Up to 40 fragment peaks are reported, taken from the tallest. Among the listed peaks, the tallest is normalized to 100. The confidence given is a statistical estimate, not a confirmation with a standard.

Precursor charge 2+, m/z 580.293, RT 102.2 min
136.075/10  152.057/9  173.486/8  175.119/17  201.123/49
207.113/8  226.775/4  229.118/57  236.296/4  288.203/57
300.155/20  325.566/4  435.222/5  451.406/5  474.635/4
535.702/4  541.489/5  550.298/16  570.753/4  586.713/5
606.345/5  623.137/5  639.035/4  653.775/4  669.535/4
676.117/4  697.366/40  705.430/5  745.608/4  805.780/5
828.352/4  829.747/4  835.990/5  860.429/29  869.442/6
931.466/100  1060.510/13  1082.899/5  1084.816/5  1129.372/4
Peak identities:
- 931.466: y7
- 288.203: y2
- 229.118: b2
- 201.123: a2
- 697.366: y5
- 860.429: y6
- 300.155: b3
- 175.119: y1
- 550.298: y4
- 1060.510: y8
- 136.075: imm. Y
Interpretation: VEAYFFDIR
Est. probability: 99%
PTMs: none
Elemental formula: C56H78N12O15
Theoretical neutral mass: 1158.5710 Da
Share of listed intensity explained: 74%
Cleavages seen: 7 of 8
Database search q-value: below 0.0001
Protein match: Protein translocase subunit SecA (CHLRE_12g517900v5, A0A2K3D3X9)
Location: 778-786
Protein's organism: Chlamydomonas reinhardtii
Neutral mass: 1158.571 Da

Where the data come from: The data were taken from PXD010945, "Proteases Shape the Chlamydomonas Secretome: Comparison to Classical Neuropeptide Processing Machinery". Species: Chlamydomonas reinhardtii. Conditions of this sample: material: soluble secretome of mating gametes; extract: SDS-PAGE gel slice, tryptic digest. The protein sample was treated with trypsin for digestion. Measured on Orbitrap Fusion.